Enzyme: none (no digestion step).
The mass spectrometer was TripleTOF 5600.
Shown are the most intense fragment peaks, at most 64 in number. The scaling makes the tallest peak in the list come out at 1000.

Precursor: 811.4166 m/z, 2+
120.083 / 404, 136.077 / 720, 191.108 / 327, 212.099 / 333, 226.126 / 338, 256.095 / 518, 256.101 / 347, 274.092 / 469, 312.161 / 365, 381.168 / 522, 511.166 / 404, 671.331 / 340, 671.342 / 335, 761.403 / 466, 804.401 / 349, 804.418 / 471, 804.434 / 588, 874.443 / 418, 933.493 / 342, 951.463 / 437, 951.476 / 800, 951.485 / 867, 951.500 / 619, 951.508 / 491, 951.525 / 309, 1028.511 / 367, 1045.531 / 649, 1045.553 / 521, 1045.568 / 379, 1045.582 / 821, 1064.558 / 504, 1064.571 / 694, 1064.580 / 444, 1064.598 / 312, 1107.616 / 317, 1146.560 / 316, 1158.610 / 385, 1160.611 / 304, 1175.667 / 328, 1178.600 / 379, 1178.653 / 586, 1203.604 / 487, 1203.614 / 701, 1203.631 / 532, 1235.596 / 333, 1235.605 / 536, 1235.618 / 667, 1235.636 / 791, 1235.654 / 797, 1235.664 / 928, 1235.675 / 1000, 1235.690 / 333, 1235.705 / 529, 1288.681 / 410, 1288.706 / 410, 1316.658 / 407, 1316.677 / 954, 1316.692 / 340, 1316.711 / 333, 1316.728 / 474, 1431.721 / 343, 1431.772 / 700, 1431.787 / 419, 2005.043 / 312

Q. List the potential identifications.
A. DASLGNLFARSALDTA, near certain

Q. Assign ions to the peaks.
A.
804.418,y8
951.485,y9
1064.571,y10
1178.600,y11
1235.636,y12
671.331,b7
1045.553,b10
1203.614,b12
1316.692,b13
1431.721,b14
1160.611,y11-18
256.095,b3-18
1028.511,b10-17
1288.706,a13
120.083,F immonium

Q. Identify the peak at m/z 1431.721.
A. The ion b14 gives the peak at m/z 1431.721; it corresponds to the first 14 residues (DASLGNLFARSALD), charge 1+.

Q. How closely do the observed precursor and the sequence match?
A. Theoretical m/z = 811.4127, thus error = +4.9 ppm.

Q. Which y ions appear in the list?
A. y8, y9, y10, y11 and y12.

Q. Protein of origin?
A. Protein FAM3C (FAM3C, Q92520), residues 32 to 47.